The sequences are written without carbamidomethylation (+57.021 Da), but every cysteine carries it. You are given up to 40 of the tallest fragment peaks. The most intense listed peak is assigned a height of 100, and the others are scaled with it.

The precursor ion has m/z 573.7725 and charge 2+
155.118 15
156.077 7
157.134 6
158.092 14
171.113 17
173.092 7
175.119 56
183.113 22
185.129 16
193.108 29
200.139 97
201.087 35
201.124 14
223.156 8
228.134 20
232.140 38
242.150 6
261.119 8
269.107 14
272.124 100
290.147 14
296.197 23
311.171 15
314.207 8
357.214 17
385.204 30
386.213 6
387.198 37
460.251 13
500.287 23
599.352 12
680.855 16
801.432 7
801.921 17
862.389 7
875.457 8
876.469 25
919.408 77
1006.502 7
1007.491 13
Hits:
1) NIGGTEDIDGR	99%
Modifications: none; Calculated monoisotopic mass: 1145.5313 Da; Precursor mass error: -0.7 ppm; Bond coverage: 5 of 10; Species: Ruegeria pomeroyi
Marked peaks: 200.139 = a2, 919.408 = y9, 175.119 = y1, 232.140 = y2, 228.134 = b2, 158.092 = y1-NH3, 460.251 = y4, 862.389 = y8

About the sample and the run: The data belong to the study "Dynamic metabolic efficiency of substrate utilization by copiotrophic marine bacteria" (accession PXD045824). The study covers Alteromonas macleodii and Ruegeria pomeroyi DSS-3. Recorded for this sample: strain: DSS-3; material: cells; medium: acetate. Digestion was done with trypsin. The spectra were recorded on Orbitrap Fusion.